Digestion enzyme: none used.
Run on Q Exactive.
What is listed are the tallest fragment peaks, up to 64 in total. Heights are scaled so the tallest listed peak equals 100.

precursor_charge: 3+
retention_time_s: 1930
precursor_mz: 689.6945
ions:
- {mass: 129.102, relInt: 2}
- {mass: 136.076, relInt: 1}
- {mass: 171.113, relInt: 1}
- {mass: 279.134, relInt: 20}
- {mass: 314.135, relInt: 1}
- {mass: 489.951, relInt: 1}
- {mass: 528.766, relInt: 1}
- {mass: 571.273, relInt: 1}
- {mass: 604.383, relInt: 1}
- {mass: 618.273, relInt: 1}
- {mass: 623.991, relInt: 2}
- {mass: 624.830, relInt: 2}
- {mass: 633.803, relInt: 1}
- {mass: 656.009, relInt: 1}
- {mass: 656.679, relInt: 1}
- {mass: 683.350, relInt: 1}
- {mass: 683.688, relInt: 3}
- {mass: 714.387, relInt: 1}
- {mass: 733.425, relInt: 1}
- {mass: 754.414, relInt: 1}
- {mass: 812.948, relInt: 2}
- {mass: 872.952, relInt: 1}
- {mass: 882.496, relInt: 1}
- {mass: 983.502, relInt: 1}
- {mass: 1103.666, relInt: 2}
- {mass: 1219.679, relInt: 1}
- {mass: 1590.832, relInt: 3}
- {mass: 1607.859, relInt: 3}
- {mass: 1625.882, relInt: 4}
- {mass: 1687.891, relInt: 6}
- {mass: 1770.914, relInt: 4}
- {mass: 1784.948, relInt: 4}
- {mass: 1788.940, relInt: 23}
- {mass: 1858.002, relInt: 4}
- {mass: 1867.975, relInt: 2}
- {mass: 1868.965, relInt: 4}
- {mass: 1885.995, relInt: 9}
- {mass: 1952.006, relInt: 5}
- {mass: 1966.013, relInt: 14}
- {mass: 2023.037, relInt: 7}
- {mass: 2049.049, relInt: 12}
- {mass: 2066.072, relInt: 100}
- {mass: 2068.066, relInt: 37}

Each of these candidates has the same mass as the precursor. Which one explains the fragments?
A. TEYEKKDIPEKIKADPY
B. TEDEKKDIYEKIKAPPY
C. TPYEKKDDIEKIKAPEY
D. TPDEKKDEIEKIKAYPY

(D)
b and y ions matched to peaks: 5 for A, 5 for B, 4 for C and 12 for D.

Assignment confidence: confident, 99%
Annotated peaks:
136.08 imm Y
171.11 a_2
279.13 y_2
314.14 b_3
528.77 b_9 2+
571.27 b_5
656.01 y_16 3+
683.69 prec-H2O 3+
754.41 y_6
812.95 y_13 2+
983.50 y_16 2+
1607.86 b_14-H2O
1625.88 b_14
1770.91 b_15-H2O
1788.94 b_15
1858.00 a_16
1867.98 b_16-H2O
1868.97 y_15
1886.00 b_16
1966.01 y_16